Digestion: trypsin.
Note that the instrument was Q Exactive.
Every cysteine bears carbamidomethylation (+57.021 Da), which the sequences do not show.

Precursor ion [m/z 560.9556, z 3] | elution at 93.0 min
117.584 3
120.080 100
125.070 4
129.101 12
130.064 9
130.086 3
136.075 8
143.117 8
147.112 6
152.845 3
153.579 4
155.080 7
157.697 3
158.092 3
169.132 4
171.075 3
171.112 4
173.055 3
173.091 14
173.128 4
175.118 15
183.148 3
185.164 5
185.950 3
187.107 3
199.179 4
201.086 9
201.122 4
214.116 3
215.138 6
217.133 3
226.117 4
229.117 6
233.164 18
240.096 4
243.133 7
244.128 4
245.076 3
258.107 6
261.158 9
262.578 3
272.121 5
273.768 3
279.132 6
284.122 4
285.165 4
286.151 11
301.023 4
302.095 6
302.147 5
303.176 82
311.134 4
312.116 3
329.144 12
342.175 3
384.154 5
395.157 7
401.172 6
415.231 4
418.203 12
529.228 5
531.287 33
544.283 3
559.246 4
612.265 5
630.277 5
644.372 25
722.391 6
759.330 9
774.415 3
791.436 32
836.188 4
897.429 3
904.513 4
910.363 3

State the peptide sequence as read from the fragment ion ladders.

The precursor has m/z 560.9556 and charge 3+, which gives a neutral mass of 1679.845 Da.

In the y series, reading runs from the C-terminus and begins at water plus a proton (19.018):
y1 175.118: +156.100 = R
y2 303.176: +128.058 = Q
y3 418.203: +115.027 = D
y4 531.287: +113.084 = L/I
y5 644.372: +113.085 = L/I
y6 791.436: +147.064 = F
y7 904.513: +113.077 = L/I
From: last y ion; to: whole peptide (MH+); difference: 776.34 = a stretch of undetermined residues

b ions: N-terminus first, starting mass one proton (1.007):
b2 201.086: +200.079 = maybe A + E; order not shown
b3 329.144: +128.058 = Q
b5 529.228: +200.084 = maybe A + E; order not shown
b6 630.277: +101.049 = T

Given the precursor mass, the b ion at 630.277 and the y ion at 904.513 break bonds that are 147.07 apart: F

From these steps alone: {200.079}Q{200.084}TFLFLLDQR. Mass does not tell L from I, so L stands for either.

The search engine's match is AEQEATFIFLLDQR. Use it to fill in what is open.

200.079: AE, 200.080 by calculation
200.084: EA, 200.080 by calculation
Its calculated mass is 1679.852 Da, and the precursor gives 1679.845.

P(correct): 99%
Assignments:
- 120.08: immonium F
- 158.09: y1-17
- 173.09: a2
- 175.12: y1
- 201.09: b2
- 201.12: int(LD-28)
- 229.12: int(LD)
- 233.16: int(FI-28)
- 240.10: int(EQ-18)
- 258.11: int(EQ)
- 261.16: int(FI)
- 285.17: y2-18
- 286.15: y2-17
- 303.18: y2
- 311.13: b3-18
- 312.12: b3-17
- 329.14: b3
- 401.17: y3-17
- 418.20: y3
- 529.23: b5
- 531.29: y4
- 612.27: b6-18
- 630.28: b6
- 644.37: y5
- 759.33: b7-18
- 774.42: y6-17
- 791.44: y6
- 904.51: y7